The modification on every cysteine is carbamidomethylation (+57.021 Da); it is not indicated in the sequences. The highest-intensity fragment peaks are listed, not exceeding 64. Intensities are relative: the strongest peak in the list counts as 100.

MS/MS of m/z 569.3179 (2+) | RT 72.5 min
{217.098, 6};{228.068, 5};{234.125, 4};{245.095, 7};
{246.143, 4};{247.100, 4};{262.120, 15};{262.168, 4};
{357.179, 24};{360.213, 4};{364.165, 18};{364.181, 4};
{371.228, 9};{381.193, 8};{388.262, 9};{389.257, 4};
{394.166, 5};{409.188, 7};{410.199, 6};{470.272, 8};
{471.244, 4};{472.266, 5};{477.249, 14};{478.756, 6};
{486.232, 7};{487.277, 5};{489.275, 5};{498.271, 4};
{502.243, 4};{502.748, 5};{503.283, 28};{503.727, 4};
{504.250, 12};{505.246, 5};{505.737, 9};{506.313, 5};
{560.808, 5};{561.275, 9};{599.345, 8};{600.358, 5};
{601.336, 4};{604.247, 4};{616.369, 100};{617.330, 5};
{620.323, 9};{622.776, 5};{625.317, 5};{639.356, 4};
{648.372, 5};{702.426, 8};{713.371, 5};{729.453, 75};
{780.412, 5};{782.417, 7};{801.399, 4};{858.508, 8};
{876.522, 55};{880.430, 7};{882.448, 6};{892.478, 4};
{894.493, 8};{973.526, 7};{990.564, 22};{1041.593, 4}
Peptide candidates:
* FNFLLDQIK [confident]
Mods: none | Bonds covered: 5 of 8 | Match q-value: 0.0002 | Precursor neutral mass: 1136.621 Da
Assignments: y4 (503.283); y5 (616.369); y6 (729.453); y7 (876.522); y8 (990.564); b2 (262.120); b3 (409.188); y3-NH3 (371.228); y5-NH3 (599.345); y7-H2O (858.508); y8-NH3++ (487.277); b2-NH3 (245.095); b4-NH3 (505.246); b8-H2O (973.526); a2 (234.125); a3 (381.193); prec-NH3++ (560.808); int(LDQ) (357.179); int(FLLD) (489.275)

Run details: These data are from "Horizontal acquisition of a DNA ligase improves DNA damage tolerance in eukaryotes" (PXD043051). The biological material was derived from Adineta vaga. Conditions of this sample: material: whole animal soluble protein extract. The digesting enzyme was trypsin. The measurements were made on timsTOF Pro.